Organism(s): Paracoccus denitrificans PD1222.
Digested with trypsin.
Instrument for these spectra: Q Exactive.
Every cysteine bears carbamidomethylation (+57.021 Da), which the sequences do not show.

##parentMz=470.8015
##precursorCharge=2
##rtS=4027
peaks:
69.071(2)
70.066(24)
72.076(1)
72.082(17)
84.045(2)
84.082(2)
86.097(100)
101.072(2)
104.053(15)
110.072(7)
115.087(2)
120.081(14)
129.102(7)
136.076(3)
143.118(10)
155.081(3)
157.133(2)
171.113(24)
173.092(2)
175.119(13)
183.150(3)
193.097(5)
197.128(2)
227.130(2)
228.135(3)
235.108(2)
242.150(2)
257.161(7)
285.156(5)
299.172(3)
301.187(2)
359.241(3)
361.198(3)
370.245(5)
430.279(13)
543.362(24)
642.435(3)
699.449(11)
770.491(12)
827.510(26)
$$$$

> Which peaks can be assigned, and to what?
72.082 (imm V), 86.097 (imm L/I), 143.118 (a2), 171.113 (b2), 175.119 (y1), 228.135 (internal AGV), 242.150 (b3), 285.156 (internal GAGV), 299.172 (b4), 359.241 (y3), 430.279 (y4), 543.362 (y5), 642.435 (y6), 699.449 (y7), 770.491 (y8), 827.510 (y9)

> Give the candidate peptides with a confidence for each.
IGAGVLAAIR, near certain

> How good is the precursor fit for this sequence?
Theory gives m/z 470.8006; the error is then +2.0 ppm.